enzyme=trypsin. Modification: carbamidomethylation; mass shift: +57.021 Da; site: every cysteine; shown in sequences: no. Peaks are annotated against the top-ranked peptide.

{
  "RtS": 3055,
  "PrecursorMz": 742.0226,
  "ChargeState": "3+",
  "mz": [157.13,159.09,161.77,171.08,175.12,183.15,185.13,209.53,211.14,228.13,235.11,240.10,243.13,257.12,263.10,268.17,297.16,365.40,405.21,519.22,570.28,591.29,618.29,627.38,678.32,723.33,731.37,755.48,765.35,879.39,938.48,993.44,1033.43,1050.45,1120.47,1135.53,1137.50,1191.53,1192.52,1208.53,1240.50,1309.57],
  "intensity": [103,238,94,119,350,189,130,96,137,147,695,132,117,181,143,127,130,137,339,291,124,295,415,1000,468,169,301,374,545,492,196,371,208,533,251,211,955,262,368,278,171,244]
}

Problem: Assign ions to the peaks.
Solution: y1 +R at 175.12, y3 +TE at 405.21, y4 +W at 591.29, y5 +S at 678.32, y6 +S at 765.35, y7 +N at 879.39, y8 +N at 993.44, y9 +G at 1050.45, y10 +S at 1137.50, y11 +A at 1208.53, y12 +T at 1309.57, b2 +DF at 263.10, b4 +QQ at 519.22, b5 +V at 618.29, b6 +L at 731.37, y9-NH3 at 1033.43, y10-NH3 at 1120.47, a2 at 235.11, internal LA-CO at 157.13, internal LA at 185.13, internal QV at 228.13, internal QQ at 257.12, imm(W) at 159.09

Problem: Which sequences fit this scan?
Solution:
1. DFQQVLLATASGNNSSWTER, probability 99%

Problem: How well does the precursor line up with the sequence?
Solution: The error is -4.3 ppm, given a calculated m/z of 742.0258.

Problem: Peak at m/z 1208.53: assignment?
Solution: The ion y11 gives the peak at m/z 1208.53; it corresponds to the last 11 residues (ASGNNSSWTER), charge 1+.